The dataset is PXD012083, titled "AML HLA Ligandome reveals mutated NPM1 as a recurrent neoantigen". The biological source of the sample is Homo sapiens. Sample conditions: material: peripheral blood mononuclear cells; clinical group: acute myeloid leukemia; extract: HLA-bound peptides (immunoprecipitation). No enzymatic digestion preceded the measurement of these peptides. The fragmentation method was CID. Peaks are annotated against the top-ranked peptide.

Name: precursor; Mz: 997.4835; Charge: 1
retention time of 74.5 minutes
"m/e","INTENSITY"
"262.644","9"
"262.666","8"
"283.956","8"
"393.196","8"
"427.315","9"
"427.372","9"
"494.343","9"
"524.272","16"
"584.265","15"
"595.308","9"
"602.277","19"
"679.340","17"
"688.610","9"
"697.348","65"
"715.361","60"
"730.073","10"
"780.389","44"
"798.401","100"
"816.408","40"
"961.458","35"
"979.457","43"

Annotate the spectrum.
524.272 -> y4; 595.308 -> y5; 602.277 -> b6; 715.361 -> b7; 816.408 -> b8; 584.265 -> b6-H2O; 697.348 -> b7-H2O; 798.401 -> b8-H2O

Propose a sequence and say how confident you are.
ETTAAQLTY 99%